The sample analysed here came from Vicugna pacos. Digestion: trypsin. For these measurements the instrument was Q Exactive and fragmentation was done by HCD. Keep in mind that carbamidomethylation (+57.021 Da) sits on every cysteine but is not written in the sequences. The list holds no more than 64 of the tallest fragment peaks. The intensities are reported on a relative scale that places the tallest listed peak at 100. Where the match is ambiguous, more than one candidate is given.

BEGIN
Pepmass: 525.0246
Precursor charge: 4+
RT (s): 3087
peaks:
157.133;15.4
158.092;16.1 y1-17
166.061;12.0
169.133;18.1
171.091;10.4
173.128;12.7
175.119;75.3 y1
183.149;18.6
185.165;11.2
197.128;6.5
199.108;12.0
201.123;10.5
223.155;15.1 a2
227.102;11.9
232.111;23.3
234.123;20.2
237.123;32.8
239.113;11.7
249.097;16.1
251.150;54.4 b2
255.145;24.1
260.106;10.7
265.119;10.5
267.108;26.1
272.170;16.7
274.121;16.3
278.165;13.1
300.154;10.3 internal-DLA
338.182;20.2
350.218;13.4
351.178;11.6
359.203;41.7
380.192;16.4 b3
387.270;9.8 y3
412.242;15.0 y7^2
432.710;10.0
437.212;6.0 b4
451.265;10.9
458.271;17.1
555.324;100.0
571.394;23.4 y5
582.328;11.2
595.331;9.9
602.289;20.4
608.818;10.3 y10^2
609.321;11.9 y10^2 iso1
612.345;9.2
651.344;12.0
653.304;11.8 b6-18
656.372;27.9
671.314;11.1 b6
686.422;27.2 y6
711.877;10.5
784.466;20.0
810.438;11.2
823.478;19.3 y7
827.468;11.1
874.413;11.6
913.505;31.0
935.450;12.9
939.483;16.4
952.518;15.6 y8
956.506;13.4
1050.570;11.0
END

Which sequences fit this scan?
LHEGFSPITYQ(deam)HDLALVR
Certainty: firm

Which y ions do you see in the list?
y1, y3, y5, y6, y7, y8 and y10.

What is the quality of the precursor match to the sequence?
Since the calculated m/z is 525.0245, the error works out to +0.1 ppm.

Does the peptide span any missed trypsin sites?
No missed sites.